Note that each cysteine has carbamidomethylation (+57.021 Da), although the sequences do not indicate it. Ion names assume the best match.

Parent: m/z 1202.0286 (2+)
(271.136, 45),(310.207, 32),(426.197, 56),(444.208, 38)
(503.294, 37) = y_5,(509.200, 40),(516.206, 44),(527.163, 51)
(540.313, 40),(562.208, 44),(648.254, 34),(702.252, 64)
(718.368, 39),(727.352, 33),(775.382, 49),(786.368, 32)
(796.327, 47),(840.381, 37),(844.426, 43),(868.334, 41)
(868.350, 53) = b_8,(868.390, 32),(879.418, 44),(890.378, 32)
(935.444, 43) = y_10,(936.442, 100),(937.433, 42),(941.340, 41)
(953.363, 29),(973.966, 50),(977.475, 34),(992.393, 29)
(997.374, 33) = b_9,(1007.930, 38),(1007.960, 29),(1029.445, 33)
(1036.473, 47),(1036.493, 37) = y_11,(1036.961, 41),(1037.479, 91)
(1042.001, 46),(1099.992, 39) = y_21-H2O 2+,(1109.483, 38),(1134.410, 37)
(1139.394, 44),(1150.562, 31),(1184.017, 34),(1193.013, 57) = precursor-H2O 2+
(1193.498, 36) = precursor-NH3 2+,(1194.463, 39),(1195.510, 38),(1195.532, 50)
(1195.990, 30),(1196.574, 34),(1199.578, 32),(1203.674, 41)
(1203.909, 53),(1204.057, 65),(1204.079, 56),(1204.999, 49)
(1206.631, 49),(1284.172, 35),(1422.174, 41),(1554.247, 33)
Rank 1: GEGFSDQFEQEITGCGASSGALR - low
Observed mass: 2402.043 Da

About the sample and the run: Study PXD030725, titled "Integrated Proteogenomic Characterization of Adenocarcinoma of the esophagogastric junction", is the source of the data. Sample origin: Homo sapiens. Conditions of this sample: material: esophagogastric junction tissue. Digestion of the proteins employed trypsin. Acquisition instrument: autoflex.